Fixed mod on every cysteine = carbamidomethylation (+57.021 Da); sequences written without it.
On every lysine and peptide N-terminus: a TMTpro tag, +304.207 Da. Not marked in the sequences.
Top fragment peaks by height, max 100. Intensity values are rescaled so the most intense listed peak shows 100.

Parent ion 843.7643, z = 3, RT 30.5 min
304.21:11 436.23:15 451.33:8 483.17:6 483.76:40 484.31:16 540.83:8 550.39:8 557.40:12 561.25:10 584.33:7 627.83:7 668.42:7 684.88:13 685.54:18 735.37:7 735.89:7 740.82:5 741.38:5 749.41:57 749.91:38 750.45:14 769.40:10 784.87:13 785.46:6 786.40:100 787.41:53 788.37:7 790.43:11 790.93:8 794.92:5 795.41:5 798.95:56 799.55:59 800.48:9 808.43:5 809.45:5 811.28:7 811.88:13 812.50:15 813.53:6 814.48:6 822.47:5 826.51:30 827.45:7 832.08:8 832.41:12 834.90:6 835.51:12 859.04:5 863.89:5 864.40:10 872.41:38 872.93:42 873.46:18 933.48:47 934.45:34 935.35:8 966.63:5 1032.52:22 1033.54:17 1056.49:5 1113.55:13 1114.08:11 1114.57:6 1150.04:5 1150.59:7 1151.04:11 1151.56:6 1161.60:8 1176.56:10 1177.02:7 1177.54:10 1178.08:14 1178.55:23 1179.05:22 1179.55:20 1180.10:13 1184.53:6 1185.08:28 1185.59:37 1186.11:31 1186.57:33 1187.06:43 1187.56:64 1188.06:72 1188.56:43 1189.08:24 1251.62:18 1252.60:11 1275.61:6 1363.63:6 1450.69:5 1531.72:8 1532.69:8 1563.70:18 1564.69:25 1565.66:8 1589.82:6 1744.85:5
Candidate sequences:
1. NKDNSSNEVFPQGAEER	near certain
Calculated monoisotopic mass: 2528.2752 Da
Mass error: -1.6 ppm
Share of listed intensity explained: 35%
Protein: Vezatin (VEZT, Q9HBM0)
Residues: 673-689
Order not fixed by the main ion series: N1-D3, P11-Q12, G13-E15
Ions assigned:
304.21  y2
561.25  y5
786.40  y7
933.48  y8
1032.52  y9
1161.60  y10
1275.61  y11
1563.70  y14
966.63  b3
483.76  b3++
540.83  b4++
584.33  b5++
627.83  b6++
684.88  b7++
749.41  b8++
798.95  b9++
872.93  b10++
1113.55  b15++
1178.55  b16++
769.40  y7-NH3
1150.59  b5-NH3
787.41  y7 M+1
934.45  y8 M+1
1033.54  y9 M+1

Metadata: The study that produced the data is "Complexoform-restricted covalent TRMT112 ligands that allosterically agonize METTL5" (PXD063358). Taxonomy: Homo sapiens. Protease for the digest: trypsin. Acquired with CID fragmentation. Fragment masses are of low resolution, good to about 0.5 m/z.